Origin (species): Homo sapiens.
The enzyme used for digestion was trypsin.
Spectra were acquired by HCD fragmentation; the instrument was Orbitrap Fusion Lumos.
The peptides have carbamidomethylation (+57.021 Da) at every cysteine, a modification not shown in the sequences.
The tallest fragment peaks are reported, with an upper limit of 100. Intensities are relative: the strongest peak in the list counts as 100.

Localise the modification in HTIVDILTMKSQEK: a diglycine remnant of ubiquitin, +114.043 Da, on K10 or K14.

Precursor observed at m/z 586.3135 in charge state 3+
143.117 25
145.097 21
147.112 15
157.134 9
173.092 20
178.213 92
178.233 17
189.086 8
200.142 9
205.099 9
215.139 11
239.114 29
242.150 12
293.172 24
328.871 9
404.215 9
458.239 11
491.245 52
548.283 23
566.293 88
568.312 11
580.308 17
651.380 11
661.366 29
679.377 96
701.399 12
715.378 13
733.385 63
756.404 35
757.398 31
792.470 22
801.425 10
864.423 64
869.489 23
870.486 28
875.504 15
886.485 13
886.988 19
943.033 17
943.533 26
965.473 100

y1 at 147.112, y3 at 404.215 and y4 at 491.245: consistent with K10, not with K14. Localized to K10: HTIVDILTMK(gg)SQEK.

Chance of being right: 0.99
Assigned peaks:
ion	m/z
y7	965.473
b6	679.377
b5	566.293
y6	864.423
y5	733.385
y4	491.245
b6-H2O	661.366
b2	239.114
b5-H2O	548.283
parent-H2O^3	580.308
b8-H2O	875.504
y1	147.112
y5-H2O	715.378
a6	651.380
int TI	215.139
int K(gg)SQ	458.239
y13-H2O^2	801.425
y3	404.215